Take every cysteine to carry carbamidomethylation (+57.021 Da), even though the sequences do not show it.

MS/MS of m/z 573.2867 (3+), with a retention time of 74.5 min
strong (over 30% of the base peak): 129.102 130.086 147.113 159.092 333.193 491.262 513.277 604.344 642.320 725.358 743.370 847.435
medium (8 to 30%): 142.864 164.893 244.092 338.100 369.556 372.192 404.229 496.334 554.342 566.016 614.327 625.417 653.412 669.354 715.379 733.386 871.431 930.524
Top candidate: [+43.0058]-ARLEETQNELSAWK (90%)
Calculated monoisotopic mass: 1716.8431 Da; Mass error: -2.8 ppm; Share of listed intensity explained: 79%; Bond coverage: 10 of 13; Organism: Trichoplusia ni; Order taken from the database: A1-E4
Matched peaks:
147.113: y1
333.193: y2
404.229: y3
491.262: y4
604.344: y5
733.386: y6
847.435: y7
513.277: b4
642.320: b5
743.370: b6
372.192: b6++
871.431: b7
129.102: y1-H2O
130.086: y1-NH3
715.379: y6-H2O
725.358: b6-H2O
614.327: a5
244.092: internal-NE
159.092: W immonium

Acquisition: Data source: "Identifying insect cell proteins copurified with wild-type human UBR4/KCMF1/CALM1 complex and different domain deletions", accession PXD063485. Sample species: Trichoplusia ni. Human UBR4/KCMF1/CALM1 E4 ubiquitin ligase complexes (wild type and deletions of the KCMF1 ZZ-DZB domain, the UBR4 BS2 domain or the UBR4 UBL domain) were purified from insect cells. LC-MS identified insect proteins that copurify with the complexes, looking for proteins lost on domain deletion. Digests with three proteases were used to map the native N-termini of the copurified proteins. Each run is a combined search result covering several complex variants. The sample: strain: High Five cells; material: purified recombinant human UBR4/KCMF1/CALM1 complex with copurified insect proteins; extract: HisTrap affinity and size-exclusion purification. Protease: trypsin. MS instrument: Orbitrap Exploris 480 | fragmentation: HCD.